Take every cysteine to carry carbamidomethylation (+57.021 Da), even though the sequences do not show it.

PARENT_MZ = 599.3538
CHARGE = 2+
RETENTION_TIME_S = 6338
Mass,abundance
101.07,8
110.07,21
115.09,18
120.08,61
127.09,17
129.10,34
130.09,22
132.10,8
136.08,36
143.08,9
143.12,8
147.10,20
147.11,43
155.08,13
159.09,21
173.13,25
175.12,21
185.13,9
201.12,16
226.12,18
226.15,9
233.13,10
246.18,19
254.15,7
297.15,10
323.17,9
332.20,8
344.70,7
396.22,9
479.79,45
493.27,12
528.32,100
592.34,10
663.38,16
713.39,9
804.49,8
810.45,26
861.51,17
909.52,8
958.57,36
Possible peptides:
1) AAPPGAAVVAFVK - firm
Modifications: none; Calculated mass: 1196.6917 Da; Matched intensity: 62%; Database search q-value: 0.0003; Source protein: HECT-type E3 ubiquitin transferase (CHLRE_12g548100v5, A0A2K3D6D9); Residues: 71-83; Precursor neutral mass: 1196.693 Da; Residues the ladder does not order: A6-F11
Assigned peaks:
- 115.09: a2
- 120.08: immonium F
- 127.09: internal PG-CO
- 129.10: y1-H2O
- 130.09: y1-NH3
- 143.08: b2
- 147.11: y1
- 155.08: internal PG
- 226.12: internal PGA
- 246.18: y2
- 297.15: internal PGAA
- 323.17: internal APPG
- 396.22: internal PGAAV
- 479.79: y10²⁺
- 493.27: internal PPGAAV
- 528.32: y11²⁺
- 804.49: y8
- 861.51: y9
- 958.57: y10

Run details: Derived from Chlamydomonas reinhardtii. Recorded for this sample: strain: 21gr (CC-1690, mt+); genotype: wild type; material: cilia. The protein sample was treated with trypsin for digestion. Fragmentation was carried out by HCD, with Q Exactive HF as the instrument.